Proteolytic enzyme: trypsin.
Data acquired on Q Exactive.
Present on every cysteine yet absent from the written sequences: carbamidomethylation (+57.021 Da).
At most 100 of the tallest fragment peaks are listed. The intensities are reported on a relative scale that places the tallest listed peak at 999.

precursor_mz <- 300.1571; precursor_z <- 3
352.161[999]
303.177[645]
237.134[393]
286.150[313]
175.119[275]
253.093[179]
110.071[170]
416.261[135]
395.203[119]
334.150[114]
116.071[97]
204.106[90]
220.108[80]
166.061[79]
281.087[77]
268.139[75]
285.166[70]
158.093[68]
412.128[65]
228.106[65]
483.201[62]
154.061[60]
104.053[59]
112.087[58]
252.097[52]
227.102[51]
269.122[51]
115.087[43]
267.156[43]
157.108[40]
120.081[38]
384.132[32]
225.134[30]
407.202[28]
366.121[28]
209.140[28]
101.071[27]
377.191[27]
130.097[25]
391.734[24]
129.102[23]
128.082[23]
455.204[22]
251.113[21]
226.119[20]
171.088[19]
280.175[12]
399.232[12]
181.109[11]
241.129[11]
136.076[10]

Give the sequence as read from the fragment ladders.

For the precursor at m/z 300.1571 in charge state 3+, the neutral mass is 897.449 Da.

In the y series, reading runs from the C-terminus and begins at water plus a proton (19.018):
y1 175.119: +156.101 = R
y2 303.177: +128.058 = Q
y3 416.261: +113.084 = L/I
Last y -> MH+ (whole peptide): 482.20 = a stretch of undetermined residues

b series, read from the N-terminus, beginning at a proton (1.007):
b2 237.134: +236.127 = a gap that could be H + V
b3 352.161: +115.027 = D
b4 483.201: +131.040 = M
Remaining mass between the last b ion and MH+ - H2O: 397.25 = a stretch of undetermined residues

Putting the steps together: [gap 236.127]DMLQR. This is not a full sequence. L stands for leucine or isoleucine, which have the same mass.

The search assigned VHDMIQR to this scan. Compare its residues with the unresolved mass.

236.127 Da is VH, whose residues add up to 236.127.
The whole peptide comes to 897.449 Da, against 897.449 measured.

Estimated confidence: confident, 99%
Fragment annotation: imm(Q) = 101.071, imm(M) = 104.053, imm(H) = 110.071, imm(R-NH3) = 112.087, y(1)-H2O = 157.108, y(1)-NH3 = 158.093, y(1) = 175.119, a(2) = 209.140, b(2) = 237.134, HD internal = 253.093, y(2)-H2O = 285.166, y(2)-NH3 = 286.150, y(2) = 303.177, b(3)-H2O = 334.150, b(3) = 352.161, HDM internal = 384.132, y(3)-NH3 = 399.232, y(3) = 416.261, a(4) = 455.204, b(4) = 483.201